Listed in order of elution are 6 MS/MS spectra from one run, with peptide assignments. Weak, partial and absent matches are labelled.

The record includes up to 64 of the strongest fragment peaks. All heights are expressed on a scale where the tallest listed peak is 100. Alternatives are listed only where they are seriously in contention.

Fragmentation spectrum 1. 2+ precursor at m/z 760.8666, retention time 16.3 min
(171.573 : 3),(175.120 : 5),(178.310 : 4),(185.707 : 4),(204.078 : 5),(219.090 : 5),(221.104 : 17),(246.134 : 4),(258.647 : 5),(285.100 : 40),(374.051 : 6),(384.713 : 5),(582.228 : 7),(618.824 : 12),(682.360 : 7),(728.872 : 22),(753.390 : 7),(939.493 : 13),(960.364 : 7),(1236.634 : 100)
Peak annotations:
  175.12 y1
  682.36 y6
  753.39 y7
  939.49 y9
  1236.63 y12
  618.82 y12++
  285.10 b2
  582.23 b5
  221.10 b2-CH4SO
Proposed peptide: M[Oxidation]HPAESVASPVSHR
Posterior probability: 90%
PTMs: oxidation on M1
Theoretical neutral mass: 1519.7202 Da
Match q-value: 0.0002

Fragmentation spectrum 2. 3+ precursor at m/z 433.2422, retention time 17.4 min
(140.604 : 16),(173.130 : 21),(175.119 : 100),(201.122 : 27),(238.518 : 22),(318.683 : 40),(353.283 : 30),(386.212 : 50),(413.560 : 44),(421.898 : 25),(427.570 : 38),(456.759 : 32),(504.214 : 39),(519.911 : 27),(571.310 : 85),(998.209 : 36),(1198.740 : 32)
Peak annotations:
  175.12 y1
  386.21 y3
  571.31 y9++
  318.68 b5++
  456.76 b7++
  427.57 precursor-NH3+++
Proposed peptide: RPRPEYIPNR
Posterior probability: 80%

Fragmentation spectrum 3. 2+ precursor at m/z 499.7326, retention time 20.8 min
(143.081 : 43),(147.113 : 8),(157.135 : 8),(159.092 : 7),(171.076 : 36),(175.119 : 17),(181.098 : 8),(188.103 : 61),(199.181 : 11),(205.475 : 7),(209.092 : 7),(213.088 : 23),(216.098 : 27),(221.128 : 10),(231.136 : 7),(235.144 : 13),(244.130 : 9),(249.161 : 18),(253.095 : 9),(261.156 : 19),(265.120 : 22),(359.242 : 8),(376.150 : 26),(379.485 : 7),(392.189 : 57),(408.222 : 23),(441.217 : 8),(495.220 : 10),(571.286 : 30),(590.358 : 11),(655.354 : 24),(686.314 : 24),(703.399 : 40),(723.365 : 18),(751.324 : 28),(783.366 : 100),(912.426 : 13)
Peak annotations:
  147.11 y1
  261.16 y2
  408.22 y3
  571.29 y4
  686.31 y5
  783.37 y6
  392.19 y6++
  216.10 b2
  244.13 y2-NH3
  188.10 a2
  213.09 PD internal
  376.15 PDY internal
Proposed peptide: NTPDYFNK
Posterior probability: 99%
PTMs: none
Theoretical neutral mass: 997.4505 Da
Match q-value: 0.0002

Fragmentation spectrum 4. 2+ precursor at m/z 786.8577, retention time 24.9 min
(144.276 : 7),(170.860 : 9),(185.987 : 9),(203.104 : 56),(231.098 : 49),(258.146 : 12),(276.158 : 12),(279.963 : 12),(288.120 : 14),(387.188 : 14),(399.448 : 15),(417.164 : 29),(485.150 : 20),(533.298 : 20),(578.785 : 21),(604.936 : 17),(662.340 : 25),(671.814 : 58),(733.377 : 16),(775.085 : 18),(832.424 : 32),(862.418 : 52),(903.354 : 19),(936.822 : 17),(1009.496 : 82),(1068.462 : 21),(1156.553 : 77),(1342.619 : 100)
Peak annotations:
  276.16 y2
  533.30 y4
  662.34 y5
  733.38 y6
  862.42 y7
  1009.50 y8
  1156.55 y9
  578.79 y9++
  1342.62 y11
  671.81 y11++
  231.10 b2
  288.12 b3
  417.16 b4
  258.15 y2-H2O
  387.19 y3-H2O
  203.10 a2
Proposed peptide: TEGEFFEAEKEEK
Posterior probability: 99%
PTMs: none
Theoretical neutral mass: 1571.6991 Da
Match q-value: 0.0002

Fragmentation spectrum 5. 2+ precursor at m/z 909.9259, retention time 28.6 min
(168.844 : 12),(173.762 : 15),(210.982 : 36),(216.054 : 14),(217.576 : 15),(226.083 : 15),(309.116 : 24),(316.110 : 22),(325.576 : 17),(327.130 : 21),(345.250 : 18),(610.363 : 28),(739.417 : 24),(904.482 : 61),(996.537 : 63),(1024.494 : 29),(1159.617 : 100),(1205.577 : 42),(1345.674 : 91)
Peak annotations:
  345.25 y3
  610.36 y5
  739.42 y6
  996.54 y9
  1159.62 y10
  1345.67 y12
  226.08 b2-H2O
  327.13 b3-H2O
Proposed peptide: ENTEGEYSGLEHQVVK
Posterior probability: 90%
PTMs: none
Theoretical neutral mass: 1817.8432 Da
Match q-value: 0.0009

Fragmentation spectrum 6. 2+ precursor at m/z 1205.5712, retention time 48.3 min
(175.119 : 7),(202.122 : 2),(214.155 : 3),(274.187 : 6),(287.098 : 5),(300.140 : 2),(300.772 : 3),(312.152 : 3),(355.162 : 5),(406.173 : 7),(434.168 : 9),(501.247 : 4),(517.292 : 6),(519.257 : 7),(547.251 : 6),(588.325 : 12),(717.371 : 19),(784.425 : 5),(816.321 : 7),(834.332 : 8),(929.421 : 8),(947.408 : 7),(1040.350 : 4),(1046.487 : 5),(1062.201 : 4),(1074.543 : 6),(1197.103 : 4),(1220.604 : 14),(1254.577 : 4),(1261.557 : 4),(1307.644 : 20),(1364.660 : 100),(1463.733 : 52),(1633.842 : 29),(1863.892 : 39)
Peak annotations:
  175.12 y1
  274.19 y2
  517.29 y4
  588.33 y5
  717.37 y6
  1220.60 y10
  1307.64 y11
  1364.66 y12
  1463.73 y13
  1633.84 y15
  1863.89 y17
  287.10 b4
  434.17 b5
  547.25 b6
  834.33 b9
  947.41 b10
  1046.49 b11
  816.32 b9-H2O
  406.17 a5
  519.26 a6
Proposed peptide: GGGDFIDDGLVGSFENIEAGWVR
Posterior probability: 99%
PTMs: none
Theoretical neutral mass: 2409.1237 Da
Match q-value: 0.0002

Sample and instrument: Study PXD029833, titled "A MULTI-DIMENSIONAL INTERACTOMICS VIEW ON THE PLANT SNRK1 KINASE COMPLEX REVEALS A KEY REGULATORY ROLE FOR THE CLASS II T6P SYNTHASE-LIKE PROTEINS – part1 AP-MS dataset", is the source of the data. Sample species: Arabidopsis thaliana. Digestion was done with trypsin.